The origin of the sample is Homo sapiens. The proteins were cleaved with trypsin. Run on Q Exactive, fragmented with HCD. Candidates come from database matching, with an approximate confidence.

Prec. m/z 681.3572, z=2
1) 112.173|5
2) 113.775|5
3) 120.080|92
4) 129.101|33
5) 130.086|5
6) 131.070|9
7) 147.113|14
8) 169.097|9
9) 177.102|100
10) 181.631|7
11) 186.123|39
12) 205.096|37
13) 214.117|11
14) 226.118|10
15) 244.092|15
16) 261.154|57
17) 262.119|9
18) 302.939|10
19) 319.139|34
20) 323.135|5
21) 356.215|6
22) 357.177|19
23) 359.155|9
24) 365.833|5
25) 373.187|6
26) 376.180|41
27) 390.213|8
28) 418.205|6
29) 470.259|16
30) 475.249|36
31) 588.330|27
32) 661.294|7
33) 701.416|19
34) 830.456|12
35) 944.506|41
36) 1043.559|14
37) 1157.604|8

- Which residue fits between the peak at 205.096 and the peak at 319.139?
  The gap is 114.043, which matches asparagine (N), residue mass 114.043.

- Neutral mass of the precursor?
  The expression (m/z − 1.00728) × 2 evaluates to 1360.700 Da.

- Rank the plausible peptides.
  1. GFNVNELLVDNK, 0.99

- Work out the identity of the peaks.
  120.080  imm(F)
129.101  y1-H2O
130.086  y1-NH3
147.113  y1
177.102  a2
186.123  internal NV-CO
205.096  b2
214.117  internal NV
244.092  internal NE
261.154  y2
262.119  internal FN
319.139  b3
356.215  internal ELL
357.177  internal NEL
359.155  y3-NH3
376.180  y3
390.213  a4
418.205  b4
470.259  internal NELL
475.249  y4
588.330  y5
661.294  b6
701.416  y6
830.456  y7
944.506  y8
1043.559  y9
1157.604  y10

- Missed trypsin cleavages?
  Missed sites: 0.

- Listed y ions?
  y1, y2, y3, y4, y5, y6, y7, y8, y9 and y10.

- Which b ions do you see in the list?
  b2, b3, b4 and b6.

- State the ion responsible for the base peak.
  It is a2 at m/z 177.102: the first 2 residues (GF), charge 1+, minus CO.